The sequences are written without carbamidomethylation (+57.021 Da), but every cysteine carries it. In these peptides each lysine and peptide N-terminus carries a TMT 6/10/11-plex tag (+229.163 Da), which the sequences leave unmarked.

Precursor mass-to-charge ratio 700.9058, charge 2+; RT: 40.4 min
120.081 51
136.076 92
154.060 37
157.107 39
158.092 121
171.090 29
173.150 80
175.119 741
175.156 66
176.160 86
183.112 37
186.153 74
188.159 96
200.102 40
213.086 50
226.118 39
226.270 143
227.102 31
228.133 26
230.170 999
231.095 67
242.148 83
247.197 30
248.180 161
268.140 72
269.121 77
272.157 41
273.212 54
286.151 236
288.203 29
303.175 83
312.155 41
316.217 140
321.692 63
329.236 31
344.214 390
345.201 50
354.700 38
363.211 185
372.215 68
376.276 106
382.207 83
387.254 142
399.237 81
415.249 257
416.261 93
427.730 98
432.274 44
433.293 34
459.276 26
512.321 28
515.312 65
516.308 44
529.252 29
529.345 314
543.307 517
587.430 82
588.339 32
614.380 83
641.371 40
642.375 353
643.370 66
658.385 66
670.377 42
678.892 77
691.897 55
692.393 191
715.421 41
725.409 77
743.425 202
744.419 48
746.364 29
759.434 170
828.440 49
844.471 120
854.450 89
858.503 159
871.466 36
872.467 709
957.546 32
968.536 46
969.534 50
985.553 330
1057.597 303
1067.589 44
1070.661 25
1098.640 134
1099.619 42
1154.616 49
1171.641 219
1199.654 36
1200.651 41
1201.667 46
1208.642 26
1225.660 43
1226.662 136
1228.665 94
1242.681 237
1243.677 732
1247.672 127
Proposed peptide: NAQVTELLQR
Confidence in the match: almost certain
Formula: C57[13C]4H106N17[15N]O19
Calculated mass: 1399.7986 Da
Explained intensity: 61%
Species: Homo sapiens
Order taken from the database: none
Assigned peaks: 157.107 = y1-H2O | 158.092 = y1-NH3 | 175.119 = y1 | 200.102 = int AQ | 213.086 = int TE-H2O | 228.133 = int QV | 230.170 = cleaved tag | 231.095 = int TE | 242.148 = int LQ | 286.151 = y2-NH3 | 303.175 = y2 | 316.217 = a1 | 344.214 = b1 | 387.254 = a2 | 399.237 = y3-NH3 | 415.249 = b2 | 416.261 = y3 | 512.321 = y4-NH3 | 515.312 = a3 | 529.345 = y4 | 543.307 = b3 | 614.380 = a4 | 642.375 = b4 | 658.385 = y5 | 691.897 = precursor-H2O^2 | 692.393 = precursor-NH3^2 | 725.409 = b5-H2O | 743.425 = b5 | 759.434 = y6 | 844.471 = a6 | 854.450 = b6-H2O | 858.503 = y7 | 872.467 = b6 | 969.534 = y8-NH3 | 985.553 = b7 | 1057.597 = y9 | 1098.640 = b8

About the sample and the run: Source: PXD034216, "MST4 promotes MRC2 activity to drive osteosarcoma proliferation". Species sampled: Homo sapiens. Digestion protease: trypsin. Instrument used: Orbitrap Fusion. Fragmentation used: HCD.